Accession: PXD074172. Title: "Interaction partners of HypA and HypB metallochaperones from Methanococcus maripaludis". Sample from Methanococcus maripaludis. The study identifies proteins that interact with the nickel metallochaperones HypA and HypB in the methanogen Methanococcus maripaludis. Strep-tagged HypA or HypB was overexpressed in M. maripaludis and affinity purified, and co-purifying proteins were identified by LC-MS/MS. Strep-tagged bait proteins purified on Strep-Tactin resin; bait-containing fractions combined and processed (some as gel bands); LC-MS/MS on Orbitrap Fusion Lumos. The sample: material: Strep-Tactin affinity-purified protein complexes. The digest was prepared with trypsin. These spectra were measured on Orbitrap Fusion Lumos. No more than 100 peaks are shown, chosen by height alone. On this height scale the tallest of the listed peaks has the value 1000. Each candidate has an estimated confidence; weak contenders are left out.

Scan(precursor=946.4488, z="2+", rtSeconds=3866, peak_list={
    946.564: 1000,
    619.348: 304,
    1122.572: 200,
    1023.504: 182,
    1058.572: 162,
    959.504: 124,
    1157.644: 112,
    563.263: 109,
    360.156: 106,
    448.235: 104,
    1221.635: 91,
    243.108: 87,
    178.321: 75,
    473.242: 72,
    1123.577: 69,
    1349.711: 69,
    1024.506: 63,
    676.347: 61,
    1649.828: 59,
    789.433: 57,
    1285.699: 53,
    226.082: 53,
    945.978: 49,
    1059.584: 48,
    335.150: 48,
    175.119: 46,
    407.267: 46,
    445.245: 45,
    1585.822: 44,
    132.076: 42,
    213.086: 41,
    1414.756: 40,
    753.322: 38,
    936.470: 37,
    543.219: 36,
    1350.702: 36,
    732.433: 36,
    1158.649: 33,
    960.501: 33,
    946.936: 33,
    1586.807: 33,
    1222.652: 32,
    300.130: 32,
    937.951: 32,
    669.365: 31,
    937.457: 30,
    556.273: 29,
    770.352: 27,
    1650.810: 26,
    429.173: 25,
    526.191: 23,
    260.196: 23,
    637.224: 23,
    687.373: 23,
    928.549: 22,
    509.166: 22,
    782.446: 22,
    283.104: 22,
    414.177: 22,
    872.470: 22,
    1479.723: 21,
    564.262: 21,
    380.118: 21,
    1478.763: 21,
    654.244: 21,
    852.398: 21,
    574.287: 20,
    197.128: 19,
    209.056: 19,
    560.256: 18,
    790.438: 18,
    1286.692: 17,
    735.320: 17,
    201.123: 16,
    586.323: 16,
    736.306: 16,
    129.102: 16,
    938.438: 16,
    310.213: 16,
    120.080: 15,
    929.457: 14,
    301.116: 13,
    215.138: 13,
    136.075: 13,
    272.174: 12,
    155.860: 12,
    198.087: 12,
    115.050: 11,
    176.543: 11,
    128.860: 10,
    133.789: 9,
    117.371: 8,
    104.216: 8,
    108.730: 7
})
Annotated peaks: 175.12 [y1 +R] | 335.15 [y2 +C(cam)] | 448.24 [y3 +L] | 563.26 [y4 +D] | 676.35 [y5 +I] | 789.43 [y6 +L] | 936.47 [y7 +M(ox)] | 1023.50 [y8 +S] | 1122.57 [y9 +V] | 1221.64 [y10 +V] | 1349.71 [y11 +Q] | 1478.76 [y12 +E] | 1649.83 [y14 +GN] | 243.11 [b2 +NQ] | 300.13 [b3 +G] | 414.18 [b4 +N] | 543.22 [b5 +E] | 770.35 [b7 +QV] | 872.47 [y7-CH4SO] | 959.50 [y8-CH4SO] | 1058.57 [y9-CH4SO] | 1157.64 [y10-CH4SO] | 1285.70 [y11-CH4SO] | 226.08 [b2-NH3] | 283.10 [b3-NH3] | 526.19 [b5-NH3] | 654.24 [b6-NH3] | 753.32 [b7-NH3] | 852.40 [b8-NH3] | 938.44 [b9-H2O] | 937.46 [precursor-H2O++] | 301.12 [int. GNE] | 429.17 [int. QGNE] | 564.26 [y4 M+1] | 790.44 [y6 M+1] | 937.95 [precursor-H2O++ M+1] | 960.50 [y8-CH4SO M+1] | 1024.51 [y8 M+1] | 1059.58 [y9-CH4SO M+1] | 1123.58 [y9 M+1] | 1158.65 [y10-CH4SO M+1] | 1286.69 [y11-CH4SO M+1] | 1350.70 [y11 M+1]
Putative peptide: NQGNEQVVSM(ox)LIDLC(cam)R
Confidence: 99%
Mods: oxidation on M10 and carbamidomethylation on C15 | Elemental formula: C76H130N24O28S2 | Calculated monoisotopic mass: 1890.8928 Da | Precursor error: -5.1 ppm | Intensity explained: 48% | Backbone bonds with an ion: 14 of 15 | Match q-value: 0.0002 | Observed mass: 1890.883 Da | Residues whose order the peaks leave open: N1-Q2